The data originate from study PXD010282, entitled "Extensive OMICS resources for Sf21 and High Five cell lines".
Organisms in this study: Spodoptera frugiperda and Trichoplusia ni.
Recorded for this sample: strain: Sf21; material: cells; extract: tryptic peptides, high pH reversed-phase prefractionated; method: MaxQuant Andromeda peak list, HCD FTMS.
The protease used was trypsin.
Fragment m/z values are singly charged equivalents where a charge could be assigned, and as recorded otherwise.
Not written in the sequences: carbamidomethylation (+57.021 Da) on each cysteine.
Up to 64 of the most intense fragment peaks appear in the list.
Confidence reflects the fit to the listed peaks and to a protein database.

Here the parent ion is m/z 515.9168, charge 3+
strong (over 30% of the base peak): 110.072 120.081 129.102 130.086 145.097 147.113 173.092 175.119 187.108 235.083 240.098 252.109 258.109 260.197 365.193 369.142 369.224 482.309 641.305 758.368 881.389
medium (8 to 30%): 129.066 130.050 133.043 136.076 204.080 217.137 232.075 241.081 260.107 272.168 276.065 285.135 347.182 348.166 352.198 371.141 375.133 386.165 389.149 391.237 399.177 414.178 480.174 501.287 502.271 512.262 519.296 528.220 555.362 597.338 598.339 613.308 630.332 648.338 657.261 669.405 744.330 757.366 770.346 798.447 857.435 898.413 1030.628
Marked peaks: y1 = 147.113, y2 = 260.197, y3 = 391.237, y4 = 519.296, y5 = 648.338, b3 = 365.193, b4 = 512.262, b5 = 641.305, b6 = 770.346, b7 = 898.413, y1-H2O = 129.102, y1-NH3 = 130.086, y4-H2O = 501.287, y4-NH3 = 502.271, y5-H2O = 630.332, b3-H2O = 347.182, b3-NH3 = 348.166, a5 = 613.308, int EQM-H2O = 371.141, int QEQ = 386.165, int EQM = 389.149, int NHF = 399.177, int HFE = 414.178, int NHFE = 528.220, H immonium = 110.072, F immonium = 120.081
Sequence: INHFEEQEQMIK 99%
PTMs: none | Elemental formula: C67H104N18O22S | Calculated monoisotopic mass: 1544.7293 Da | Mass error: -0.5 ppm | Matched intensity: 42% | Bond coverage: 9 of 11 | Protein match: Alpha-2-macroglobulin receptor-associated protein isoform X1 (LOC118269690, A0A9R0D5F7) | Measured neutral mass: 1544.729 Da